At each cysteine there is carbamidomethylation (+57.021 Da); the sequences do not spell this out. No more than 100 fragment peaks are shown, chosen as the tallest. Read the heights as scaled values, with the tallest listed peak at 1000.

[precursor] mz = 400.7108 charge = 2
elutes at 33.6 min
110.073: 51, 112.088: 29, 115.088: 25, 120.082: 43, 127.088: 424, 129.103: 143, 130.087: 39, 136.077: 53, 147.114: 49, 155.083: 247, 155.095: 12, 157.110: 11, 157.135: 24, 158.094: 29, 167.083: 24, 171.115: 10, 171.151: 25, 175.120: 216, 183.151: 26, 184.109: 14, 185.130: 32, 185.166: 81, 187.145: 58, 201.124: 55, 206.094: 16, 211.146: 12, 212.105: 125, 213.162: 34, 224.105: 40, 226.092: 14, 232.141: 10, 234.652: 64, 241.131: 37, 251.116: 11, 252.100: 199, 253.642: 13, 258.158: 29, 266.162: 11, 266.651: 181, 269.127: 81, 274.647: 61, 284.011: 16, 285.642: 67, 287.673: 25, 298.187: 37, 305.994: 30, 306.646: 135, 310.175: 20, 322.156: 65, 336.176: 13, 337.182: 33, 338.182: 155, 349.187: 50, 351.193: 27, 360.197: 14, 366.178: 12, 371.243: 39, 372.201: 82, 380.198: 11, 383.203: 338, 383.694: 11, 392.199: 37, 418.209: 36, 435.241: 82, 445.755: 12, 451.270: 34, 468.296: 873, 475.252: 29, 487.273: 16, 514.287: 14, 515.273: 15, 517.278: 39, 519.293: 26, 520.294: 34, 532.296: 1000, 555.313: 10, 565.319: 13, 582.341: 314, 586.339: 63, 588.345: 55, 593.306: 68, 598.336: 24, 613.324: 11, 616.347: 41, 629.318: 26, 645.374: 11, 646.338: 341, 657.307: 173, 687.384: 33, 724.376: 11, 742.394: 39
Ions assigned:
175.12: y1 +R
322.16: y2 +M[+15.9949]
435.24: y3 +L
532.30: y4 +P
266.65: y4 2+
646.34: y5 +N
372.20: y6 2+ +P
155.08: b2 +GP
269.13: b3 +N
366.18: b4 +P
157.11: y1-H2O
158.09: y1-NH3
258.16: y2-CH4SO
371.24: y3-CH4SO
468.30: y4-CH4SO
514.29: y4-H2O
515.27: y4-NH3
234.65: y4-CH4SO 2+
582.34: y5-CH4SO
629.32: y5-NH3
251.12: b3-H2O
252.10: b3-NH3
127.09: a2
241.13: a3
338.18: a4
392.20: p-NH3 2+
183.15: int. PL-CO
184.11: int. PN-CO
211.15: int. PL
212.11: int. PN
112.09: R-NH3 immonium
Assignment: GPNPLM[+15.9949]R 99%
Formula: C33H57N11O10S; Explained intensity: 65%; Source protein: 6-phosphofructo-2-kinase/fructose-2,6-bisphosphatase 3 (PFKFB3, Q16875); Residues: 452-458; Organism: Homo sapiens; Order not fixed by the main ion series: none

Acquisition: The sample originates from Homo sapiens. The protease used was trypsin. Fragmentation: HCD.